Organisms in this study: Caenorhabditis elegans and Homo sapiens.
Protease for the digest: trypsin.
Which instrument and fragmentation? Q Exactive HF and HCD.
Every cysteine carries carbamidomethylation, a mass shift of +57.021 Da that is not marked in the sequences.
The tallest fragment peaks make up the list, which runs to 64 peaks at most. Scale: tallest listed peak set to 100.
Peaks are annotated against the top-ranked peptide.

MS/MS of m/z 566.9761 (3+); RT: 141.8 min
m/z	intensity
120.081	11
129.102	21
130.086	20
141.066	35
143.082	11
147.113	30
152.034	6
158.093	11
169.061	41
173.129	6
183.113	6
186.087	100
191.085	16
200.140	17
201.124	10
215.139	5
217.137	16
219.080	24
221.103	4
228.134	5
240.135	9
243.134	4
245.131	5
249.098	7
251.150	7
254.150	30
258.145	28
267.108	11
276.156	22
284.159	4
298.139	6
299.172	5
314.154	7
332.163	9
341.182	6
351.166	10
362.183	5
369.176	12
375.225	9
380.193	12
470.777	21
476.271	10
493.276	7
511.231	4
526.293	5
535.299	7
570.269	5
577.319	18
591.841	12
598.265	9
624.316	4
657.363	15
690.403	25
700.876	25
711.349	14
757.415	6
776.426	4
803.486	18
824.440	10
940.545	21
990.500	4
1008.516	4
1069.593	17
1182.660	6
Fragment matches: y1+ +K 147.113 | y2+ +E 276.156 | y3+ +V 375.225 | y4+ +T 476.271 | y5+ +T 577.319 | y6+ +L 690.403 | y7+ +L 803.486 | y8+ +H 940.545 | y8++ 470.777 | y9+ +E 1069.593 | y9++ 535.299 | y10++ +I 591.841 | y11++ +M 657.363 | y12++ +S 700.876 | y13++ +I 757.415 | b2+ +AN 186.087 | b3+ +I 299.172 | y1-H2O+ 129.102 | y1-NH3+ 130.086 | y2-H2O+ 258.145 | y9-H2O++ 526.293 | b2-NH3+ 169.061 | b4-NH3+ 369.176 | a2+ 158.093 | IS-CO internal 173.129 | IS-H2O internal 183.113 | SM-CO internal 191.085 | NI-CO internal 200.140 | IS internal 201.124 | LT internal 215.139 | MI-CO internal 217.137 | SM internal 219.080 | NI internal 228.134 | IE internal 243.134 | MI internal 245.131 | EH-H2O internal 249.098 | HL internal 251.150 | EH internal 267.108 | ISM-H2O internal 314.154 | ISM internal 332.163 | IEH-H2O internal 362.183 | IEH internal 380.193 | IEHL internal 493.276 | MIEH internal 511.231
Peptide: ANISMIEHLLTTVEK
Probability: 99%
Monoisotopic mass: 1697.9022 Da | Explained intensity: 78% | Cleavages seen: 13 of 14 | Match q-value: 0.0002 | Species: Caenorhabditis elegans | Observed mass: 1697.906 Da | Order not shown by the fragments: A1-N2